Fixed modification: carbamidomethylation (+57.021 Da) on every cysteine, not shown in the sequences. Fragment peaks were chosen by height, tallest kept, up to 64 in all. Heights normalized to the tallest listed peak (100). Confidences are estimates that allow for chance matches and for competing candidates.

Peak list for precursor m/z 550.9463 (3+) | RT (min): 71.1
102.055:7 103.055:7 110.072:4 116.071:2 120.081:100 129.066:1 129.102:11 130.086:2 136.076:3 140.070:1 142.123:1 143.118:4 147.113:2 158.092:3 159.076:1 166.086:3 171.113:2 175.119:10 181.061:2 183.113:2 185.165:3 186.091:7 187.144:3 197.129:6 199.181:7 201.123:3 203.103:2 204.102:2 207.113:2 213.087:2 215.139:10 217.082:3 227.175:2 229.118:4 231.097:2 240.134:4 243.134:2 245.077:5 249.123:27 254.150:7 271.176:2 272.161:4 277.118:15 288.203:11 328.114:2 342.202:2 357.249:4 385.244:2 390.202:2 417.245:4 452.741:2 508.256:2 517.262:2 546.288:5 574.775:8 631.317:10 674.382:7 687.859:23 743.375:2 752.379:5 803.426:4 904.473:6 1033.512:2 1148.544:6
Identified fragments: immonium E = 102.055; immonium F = 120.081; y(1)-NH3 = 158.092; y(1) = 175.119; int. LL-CO = 199.181; int. LD-CO = 201.123; int. ET-CO = 203.103; int. ET-H2O = 213.087; int. EL-CO = 215.139; int. DE-CO = 217.082; int. LL = 227.175; int. LD = 229.118; int. ET = 231.097; int. EL = 243.134; int. DE = 245.077; a(2) = 249.123; y(2)-NH3 = 271.176; b(2) = 277.118; y(2) = 288.203; int. LLD = 342.202; b(3) = 390.202; y(3) = 417.245; y(7)++ = 452.741; y(8)-H2O++ = 508.256; y(8)++ = 517.262; y(4) = 546.288; y(9)++ = 574.775; y(10)++ = 631.317; y(5) = 674.382; y(11)++ = 687.859; y(12)-H2O++ = 743.375; y(12)++ = 752.379; y(6) = 803.426; y(7) = 904.473; y(8) = 1033.512; y(9) = 1148.544
Hits:
#1 FELLDETEKEELR | confident
Explained intensity: 77%; Cleavages seen: 12 of 12; From protein: BMA-HMG-5, isoform a (bma-hmg-5, A0A0K0JTK4); Protein positions: 125-137; Taxon: Brugia malayi; Measured neutral mass: 1649.817 Da

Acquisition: The sample analysed here came from Brugia malayi. Recorded for this sample: material: microfilariae; time: microfilariae; treatment: PNGase F deglycosylation in 18O water; extract: total tryptic peptides (no enrichment). The digesting enzyme was trypsin. Precursors were fragmented using HCD; instrument: Q Exactive.